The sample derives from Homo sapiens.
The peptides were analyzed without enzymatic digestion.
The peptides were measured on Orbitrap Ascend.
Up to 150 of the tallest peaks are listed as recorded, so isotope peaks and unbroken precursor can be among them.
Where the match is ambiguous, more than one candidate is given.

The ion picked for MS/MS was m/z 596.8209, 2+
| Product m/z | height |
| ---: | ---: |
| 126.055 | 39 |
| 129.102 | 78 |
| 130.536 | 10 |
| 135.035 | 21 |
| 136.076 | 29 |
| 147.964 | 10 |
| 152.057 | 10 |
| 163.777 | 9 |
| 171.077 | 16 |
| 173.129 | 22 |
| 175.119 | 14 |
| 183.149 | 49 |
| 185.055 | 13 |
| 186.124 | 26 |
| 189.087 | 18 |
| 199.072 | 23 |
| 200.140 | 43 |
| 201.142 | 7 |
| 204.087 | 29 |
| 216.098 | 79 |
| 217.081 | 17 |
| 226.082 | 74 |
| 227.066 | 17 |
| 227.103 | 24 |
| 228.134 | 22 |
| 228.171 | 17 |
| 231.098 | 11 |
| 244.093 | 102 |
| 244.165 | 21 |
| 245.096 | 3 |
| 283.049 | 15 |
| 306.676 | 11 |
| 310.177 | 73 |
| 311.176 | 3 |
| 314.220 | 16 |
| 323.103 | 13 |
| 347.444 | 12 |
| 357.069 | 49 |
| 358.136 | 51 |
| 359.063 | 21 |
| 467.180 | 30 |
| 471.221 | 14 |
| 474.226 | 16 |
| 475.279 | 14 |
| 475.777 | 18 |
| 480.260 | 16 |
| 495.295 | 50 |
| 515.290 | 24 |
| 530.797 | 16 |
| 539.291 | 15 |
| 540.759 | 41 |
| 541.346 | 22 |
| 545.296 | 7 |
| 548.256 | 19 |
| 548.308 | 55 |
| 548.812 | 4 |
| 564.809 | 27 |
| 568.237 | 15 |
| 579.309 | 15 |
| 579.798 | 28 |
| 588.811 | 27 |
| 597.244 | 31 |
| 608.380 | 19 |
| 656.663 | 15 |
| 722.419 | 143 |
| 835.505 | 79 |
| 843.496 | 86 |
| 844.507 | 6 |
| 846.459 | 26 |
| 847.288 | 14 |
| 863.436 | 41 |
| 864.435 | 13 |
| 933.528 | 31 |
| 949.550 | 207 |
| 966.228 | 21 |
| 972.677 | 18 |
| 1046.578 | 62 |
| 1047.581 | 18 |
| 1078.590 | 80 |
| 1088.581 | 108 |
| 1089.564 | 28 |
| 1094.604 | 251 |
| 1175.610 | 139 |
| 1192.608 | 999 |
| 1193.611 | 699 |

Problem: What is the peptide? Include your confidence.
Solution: NENINLGKKY (99%)

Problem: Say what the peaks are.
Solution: y2 = 310.177, y4 = 495.295, y5 = 608.380, y6 = 722.419, y7 = 835.505, y8 = 949.550, y8++ = 475.279, y9 = 1078.590, b2 = 244.093, b3 = 358.136, b4 = 471.221, y9-H2O++ = 530.797, b2-H2O = 226.082, b2-NH3 = 227.066, b5-NH3 = 568.237, a2 = 216.098, internal GKK = 314.220, imm. Y = 136.076, b2 iso1 = 245.096

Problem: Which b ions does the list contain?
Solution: b2, b3 and b4.

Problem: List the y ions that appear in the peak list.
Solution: y2, y4, y5, y6, y7, y8 and y9.